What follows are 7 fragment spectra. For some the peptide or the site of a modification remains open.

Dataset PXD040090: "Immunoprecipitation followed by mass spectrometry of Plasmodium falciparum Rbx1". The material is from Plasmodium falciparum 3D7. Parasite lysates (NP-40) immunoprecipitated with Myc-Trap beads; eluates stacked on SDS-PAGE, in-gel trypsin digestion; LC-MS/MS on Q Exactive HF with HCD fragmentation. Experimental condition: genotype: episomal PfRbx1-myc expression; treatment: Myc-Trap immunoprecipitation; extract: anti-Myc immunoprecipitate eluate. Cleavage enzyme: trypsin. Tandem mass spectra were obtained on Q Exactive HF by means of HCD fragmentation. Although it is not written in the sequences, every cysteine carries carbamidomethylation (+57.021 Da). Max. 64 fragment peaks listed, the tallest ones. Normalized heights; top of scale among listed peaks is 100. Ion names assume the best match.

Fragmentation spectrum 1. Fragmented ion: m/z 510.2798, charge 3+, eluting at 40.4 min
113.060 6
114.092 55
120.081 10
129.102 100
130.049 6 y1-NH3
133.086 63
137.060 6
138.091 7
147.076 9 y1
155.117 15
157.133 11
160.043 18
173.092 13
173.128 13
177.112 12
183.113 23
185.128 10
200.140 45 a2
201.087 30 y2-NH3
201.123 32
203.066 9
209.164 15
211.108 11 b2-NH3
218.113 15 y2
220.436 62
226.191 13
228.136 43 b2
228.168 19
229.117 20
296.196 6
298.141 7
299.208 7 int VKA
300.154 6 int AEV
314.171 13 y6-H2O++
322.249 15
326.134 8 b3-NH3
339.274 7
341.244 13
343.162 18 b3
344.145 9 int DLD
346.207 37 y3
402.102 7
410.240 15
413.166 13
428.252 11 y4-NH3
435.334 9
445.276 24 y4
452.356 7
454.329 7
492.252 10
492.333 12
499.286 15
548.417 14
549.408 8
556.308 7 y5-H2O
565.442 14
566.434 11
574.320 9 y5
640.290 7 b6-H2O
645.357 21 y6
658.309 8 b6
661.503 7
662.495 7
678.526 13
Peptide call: NLDLDSIIAEVKAQ - 0.99
Elemental formula: C66H113N17O24
Calculated monoisotopic mass: 1527.8144 Da
Precursor neutral mass: 1527.818 Da
Order not fixed by the main ion series: N1-L2, L4-S6

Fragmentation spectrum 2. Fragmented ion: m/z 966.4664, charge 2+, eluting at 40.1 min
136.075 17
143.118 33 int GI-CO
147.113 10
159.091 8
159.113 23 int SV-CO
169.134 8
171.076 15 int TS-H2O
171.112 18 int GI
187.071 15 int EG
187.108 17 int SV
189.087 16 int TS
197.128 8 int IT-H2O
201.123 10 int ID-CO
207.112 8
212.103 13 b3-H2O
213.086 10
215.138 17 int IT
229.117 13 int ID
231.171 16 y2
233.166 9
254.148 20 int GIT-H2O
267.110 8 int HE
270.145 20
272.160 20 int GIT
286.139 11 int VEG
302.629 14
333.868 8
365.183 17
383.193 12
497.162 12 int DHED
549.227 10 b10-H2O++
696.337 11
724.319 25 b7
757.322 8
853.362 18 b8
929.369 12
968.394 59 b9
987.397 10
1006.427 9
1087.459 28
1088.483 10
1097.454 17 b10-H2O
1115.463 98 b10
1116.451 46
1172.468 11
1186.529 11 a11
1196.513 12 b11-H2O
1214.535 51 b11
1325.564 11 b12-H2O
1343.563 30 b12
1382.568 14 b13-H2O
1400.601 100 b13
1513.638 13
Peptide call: GATEIDHEDFVEGITSVL - 0.90
Elemental formula: C84H130N20O32
Calculated monoisotopic mass: 1930.9160 Da
Precursor neutral mass: 1930.918 Da
Order not fixed by the main ion series: G1-H7, I14-S16, V17-L18

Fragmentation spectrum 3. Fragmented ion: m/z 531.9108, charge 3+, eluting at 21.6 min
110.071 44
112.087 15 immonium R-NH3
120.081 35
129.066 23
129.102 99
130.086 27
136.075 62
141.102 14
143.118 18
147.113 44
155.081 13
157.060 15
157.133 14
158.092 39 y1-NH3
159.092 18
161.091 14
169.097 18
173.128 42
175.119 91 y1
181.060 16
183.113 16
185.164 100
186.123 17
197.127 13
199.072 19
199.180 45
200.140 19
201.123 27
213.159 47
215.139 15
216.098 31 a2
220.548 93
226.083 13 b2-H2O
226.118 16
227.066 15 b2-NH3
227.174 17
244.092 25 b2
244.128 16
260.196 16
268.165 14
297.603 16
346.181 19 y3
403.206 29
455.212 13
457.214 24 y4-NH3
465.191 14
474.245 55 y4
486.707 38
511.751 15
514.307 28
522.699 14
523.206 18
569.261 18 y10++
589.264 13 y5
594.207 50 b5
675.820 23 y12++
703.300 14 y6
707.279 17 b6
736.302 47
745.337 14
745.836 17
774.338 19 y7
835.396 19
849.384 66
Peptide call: NENVDIIANDQGNR with a sodium ion in place of a proton (+21.982 Da); the site is not settled - 0.90
Precursor neutral mass: 1592.711 Da

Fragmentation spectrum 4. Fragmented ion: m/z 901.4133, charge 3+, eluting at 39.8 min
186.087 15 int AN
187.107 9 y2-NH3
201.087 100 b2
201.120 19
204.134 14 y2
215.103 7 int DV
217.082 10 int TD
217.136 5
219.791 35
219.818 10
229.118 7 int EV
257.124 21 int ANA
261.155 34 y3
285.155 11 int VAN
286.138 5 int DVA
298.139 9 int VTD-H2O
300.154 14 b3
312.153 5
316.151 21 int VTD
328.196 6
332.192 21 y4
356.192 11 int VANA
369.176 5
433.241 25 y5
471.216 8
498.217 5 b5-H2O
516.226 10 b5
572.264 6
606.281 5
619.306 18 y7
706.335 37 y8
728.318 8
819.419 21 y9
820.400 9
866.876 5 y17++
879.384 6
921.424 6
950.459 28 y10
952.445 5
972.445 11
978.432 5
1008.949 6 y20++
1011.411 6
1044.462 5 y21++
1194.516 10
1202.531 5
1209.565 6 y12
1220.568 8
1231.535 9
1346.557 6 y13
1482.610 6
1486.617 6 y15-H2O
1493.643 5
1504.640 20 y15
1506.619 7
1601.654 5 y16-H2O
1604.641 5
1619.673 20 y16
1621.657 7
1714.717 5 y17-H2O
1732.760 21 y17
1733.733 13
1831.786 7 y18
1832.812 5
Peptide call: AEVTDVANAVLDGTDCVMLSGETAGGK with a sodium ion in place of a proton (+21.982 Da); the site is not settled - 0.90
Precursor neutral mass: 2701.218 Da

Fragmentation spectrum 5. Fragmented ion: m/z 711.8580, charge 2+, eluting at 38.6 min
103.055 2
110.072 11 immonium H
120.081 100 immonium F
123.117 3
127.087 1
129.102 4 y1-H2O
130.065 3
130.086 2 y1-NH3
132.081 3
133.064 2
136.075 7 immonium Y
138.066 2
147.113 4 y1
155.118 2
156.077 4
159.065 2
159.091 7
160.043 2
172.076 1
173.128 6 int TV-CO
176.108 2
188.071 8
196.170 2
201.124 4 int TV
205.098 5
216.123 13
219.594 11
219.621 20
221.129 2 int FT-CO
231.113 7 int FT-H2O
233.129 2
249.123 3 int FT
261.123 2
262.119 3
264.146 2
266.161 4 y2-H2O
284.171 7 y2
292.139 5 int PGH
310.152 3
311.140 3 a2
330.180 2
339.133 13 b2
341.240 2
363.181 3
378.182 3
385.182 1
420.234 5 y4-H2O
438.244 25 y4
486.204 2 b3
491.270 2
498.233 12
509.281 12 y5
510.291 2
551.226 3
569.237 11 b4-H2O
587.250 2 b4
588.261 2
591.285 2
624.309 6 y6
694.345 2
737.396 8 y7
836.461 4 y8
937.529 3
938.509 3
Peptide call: [+27.9949]-YFFTVIDAPGHK - 0.90
Elemental formula: C69H95N15O18
Calculated monoisotopic mass: 1421.6980 Da
Precursor neutral mass: 1421.701 Da
Order not fixed by the main ion series: Y1-F2, P9-G10

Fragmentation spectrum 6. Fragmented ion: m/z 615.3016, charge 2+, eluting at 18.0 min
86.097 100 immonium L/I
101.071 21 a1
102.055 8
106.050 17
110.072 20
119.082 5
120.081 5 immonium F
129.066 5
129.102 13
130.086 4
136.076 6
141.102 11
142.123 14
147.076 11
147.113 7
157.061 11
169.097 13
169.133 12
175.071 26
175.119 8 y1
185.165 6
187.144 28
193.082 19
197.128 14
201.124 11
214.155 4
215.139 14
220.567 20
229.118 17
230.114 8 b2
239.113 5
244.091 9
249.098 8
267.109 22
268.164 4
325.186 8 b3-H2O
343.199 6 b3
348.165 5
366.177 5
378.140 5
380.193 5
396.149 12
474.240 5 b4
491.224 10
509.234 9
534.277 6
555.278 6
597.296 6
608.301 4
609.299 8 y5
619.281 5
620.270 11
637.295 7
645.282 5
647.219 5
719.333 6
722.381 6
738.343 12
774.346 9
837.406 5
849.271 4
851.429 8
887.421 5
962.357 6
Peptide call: QTIMFS[+27.9949]ATFR - 0.30; else QTIMFSAT[+27.9949]FR - 0.25; else none of these - 0.45
Precursor neutral mass: 1228.589 Da

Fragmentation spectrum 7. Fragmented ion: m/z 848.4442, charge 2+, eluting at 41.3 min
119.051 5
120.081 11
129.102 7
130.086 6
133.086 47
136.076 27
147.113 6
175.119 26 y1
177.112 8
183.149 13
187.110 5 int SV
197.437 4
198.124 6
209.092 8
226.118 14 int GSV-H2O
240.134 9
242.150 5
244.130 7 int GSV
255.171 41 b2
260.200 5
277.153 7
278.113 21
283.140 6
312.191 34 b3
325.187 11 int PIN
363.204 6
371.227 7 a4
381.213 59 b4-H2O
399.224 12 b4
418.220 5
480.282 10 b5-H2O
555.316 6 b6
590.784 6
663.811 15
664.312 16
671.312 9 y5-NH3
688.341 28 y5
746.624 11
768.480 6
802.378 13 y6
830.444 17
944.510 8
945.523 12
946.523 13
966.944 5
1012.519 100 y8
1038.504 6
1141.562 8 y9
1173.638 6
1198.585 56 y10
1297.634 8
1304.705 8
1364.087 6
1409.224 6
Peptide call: [+27.9949]-ILGSVGEPINPETWR - 0.90
Elemental formula: C76H118N20O24
Calculated monoisotopic mass: 1694.8628 Da
Precursor neutral mass: 1694.874 Da
Order not fixed by the main ion series: I1-L2, P8-I9, P11-W14